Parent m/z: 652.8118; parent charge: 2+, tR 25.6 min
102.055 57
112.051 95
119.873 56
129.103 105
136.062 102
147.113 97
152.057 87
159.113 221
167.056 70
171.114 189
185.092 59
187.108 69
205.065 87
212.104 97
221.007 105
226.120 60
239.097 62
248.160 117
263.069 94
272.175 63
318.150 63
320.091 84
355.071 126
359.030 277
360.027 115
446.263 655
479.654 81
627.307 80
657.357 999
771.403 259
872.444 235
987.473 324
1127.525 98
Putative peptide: LGM[Oxidation]DTNPNPTTK
Match confidence: firm
Other possibilities: none close
Molecular formula: C53H89N15O21S; Calculated mass: 1303.6078 Da; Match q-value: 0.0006; Protein's organism: Drosophila melanogaster; Neutral mass: 1303.609 Da
Interpreted peaks: 129.103: y(1)-H2O, 147.113: y(1), 171.114: b(2), 205.065: int. GM[Oxidation], 212.104: int. NP, 248.160: y(2), 263.069: int. M[Oxidation]D, 318.150: b(3), 320.091: int. GM[Oxidation]D, 446.263: y(4), 657.357: y(6), 771.403: y(7), 872.444: y(8), 987.473: y(9)

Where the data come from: The sample was obtained from Drosophila melanogaster. Cleaved with trypsin. Fragmentation by HCD; spectra measured on Q Exactive.